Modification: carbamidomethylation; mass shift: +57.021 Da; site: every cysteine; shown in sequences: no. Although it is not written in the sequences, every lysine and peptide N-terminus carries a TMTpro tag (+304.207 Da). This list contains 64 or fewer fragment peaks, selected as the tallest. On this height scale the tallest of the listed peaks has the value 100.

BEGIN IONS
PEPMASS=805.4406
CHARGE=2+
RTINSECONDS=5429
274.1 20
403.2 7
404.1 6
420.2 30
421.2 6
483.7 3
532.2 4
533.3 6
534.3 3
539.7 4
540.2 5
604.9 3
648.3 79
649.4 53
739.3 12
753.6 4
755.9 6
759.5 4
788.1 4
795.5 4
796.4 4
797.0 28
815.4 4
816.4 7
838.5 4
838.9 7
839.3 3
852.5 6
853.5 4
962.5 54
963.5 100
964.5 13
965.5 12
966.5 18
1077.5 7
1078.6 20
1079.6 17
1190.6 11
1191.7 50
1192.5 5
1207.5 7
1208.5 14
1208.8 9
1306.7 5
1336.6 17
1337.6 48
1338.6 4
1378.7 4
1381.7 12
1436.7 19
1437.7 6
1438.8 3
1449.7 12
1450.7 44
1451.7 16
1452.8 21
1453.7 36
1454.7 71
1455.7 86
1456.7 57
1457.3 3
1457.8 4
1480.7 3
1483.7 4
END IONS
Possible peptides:
  DLDFGLIEEVR, 99%
Chemical formula: C66[13C]7H117N15[15N]2O23
Monoisotopic mass: 1608.8684 Da
Mass error: -1.1 ppm
Backbone bonds with an ion: 9 of 10
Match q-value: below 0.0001
Taxon: Streptomyces formicae
Residues whose order the peaks leave open: V10-R11
Annotation: 648.3 is b3 | 962.5 is y8 | 420.2 is b1 | 1078.6 is b7 | 274.1 is y2 | 1079.6 is b7 isotope | 1336.6 is b9 | 965.5 is b6 | 1190.6 is y10 | 1207.5 is b8 | 1077.5 is y9 | 403.2 is y3 | 852.5 is b5 | 533.3 is b2 | 421.2 is b1 isotope | 796.4 is parent-H2O²⁺ | 815.4 is y7 | 532.2 is y4 | 853.5 is b5 isotope | 795.5 is b4

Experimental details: The sample originates from Streptomyces formicae. Experimental condition: material: whole-cell biomass; medium: SFM agar; time: 5 days growth. Digestion enzyme: trypsin. Note that the data were acquired on Orbitrap Eclipse with CID fragmentation. MS2 resolution: low (0.5 m/z tolerance).